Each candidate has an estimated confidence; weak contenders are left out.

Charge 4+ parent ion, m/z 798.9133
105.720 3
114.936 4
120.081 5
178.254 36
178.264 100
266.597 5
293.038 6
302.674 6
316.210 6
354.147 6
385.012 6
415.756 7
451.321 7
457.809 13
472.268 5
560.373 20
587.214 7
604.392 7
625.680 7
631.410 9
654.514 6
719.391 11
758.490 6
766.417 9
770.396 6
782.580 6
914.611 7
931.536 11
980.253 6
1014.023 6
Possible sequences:
1. (tmtpro)-AALAQAADC(cam)EVEQWNSDDPIPRK(tmtpro) (prob. 60%)
2. other (prob. 40%)
Neutral mass: 3191.624 Da
Peak identities:
105.720 3 unassigned
114.936 4 unassigned
120.081 5 unassigned
178.254 36 unassigned
178.264 100 unassigned
266.597 5 unassigned
293.038 6 unassigned
302.674 6 unassigned
316.210 6 unassigned
354.147 6 unassigned
385.012 6 unassigned
415.756 7 unassigned
451.321 7 y1
457.809 13 y5²⁺
472.268 5 unassigned
560.373 20 b3
587.214 7 unassigned
604.392 7 unassigned
625.680 7 unassigned
631.410 9 b4
654.514 6 unassigned
719.391 11 unassigned
758.490 6 unassigned
766.417 9 y10²⁺
770.396 6 unassigned
782.580 6 unassigned
914.611 7 y5
931.536 11 unassigned
980.253 6 unassigned
1014.023 6 unassigned

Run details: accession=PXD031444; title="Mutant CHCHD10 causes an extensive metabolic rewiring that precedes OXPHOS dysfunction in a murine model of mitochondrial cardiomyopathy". Species: Mus musculus. The study asks how mutant CHCHD10 drives metabolic rewiring and the mitochondrial integrated stress response in the heart before bioenergetic failure. Heart tissue from CHCHD10 knock-in mutant mice and wild-type controls was profiled by proteomics. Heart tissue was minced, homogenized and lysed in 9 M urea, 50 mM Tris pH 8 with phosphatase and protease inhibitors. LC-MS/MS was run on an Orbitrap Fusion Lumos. Conditions of this sample: material: heart. Proteins were digested with trypsin. Instrument = Orbitrap Fusion Lumos; fragmentation = HCD.